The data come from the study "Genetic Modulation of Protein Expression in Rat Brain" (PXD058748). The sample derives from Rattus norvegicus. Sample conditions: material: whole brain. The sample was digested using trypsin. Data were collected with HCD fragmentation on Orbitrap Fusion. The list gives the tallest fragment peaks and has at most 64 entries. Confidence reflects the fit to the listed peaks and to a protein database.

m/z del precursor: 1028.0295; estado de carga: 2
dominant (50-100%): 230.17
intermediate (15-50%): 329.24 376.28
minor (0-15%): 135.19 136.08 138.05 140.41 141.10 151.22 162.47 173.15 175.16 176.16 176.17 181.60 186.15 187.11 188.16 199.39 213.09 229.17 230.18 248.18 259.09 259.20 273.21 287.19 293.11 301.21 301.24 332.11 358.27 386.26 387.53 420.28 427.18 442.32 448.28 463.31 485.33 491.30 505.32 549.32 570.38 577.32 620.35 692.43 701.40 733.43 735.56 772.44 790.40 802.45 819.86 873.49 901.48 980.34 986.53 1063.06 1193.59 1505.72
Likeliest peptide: [TMT6plex]-VLQSDEYEEIEDK[TMT6plex]
Confidence: very high
Calculated monoisotopic mass: 2054.0461 Da
Precursor error: -0.8 ppm
Intensity explained: 61%
Backbone bonds with an ion: 10 of 12
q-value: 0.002
From protein: Importin 8 (Ipo8, A0A0G2K6J6)
Neutral mass: 2054.044 Da
Interpreted peaks: cleaved tag (230.17), b1 (329.24), y1 (376.28), a1 (301.24), b2 (442.32), b5 (772.44), b3 (570.38), b6 (901.48), y1-H2O (358.27), y3 (620.35), y2 (491.30), b8 (1193.59), imm. Y (136.08), int(SDE) (332.11), y4 (733.43), a6 (873.49)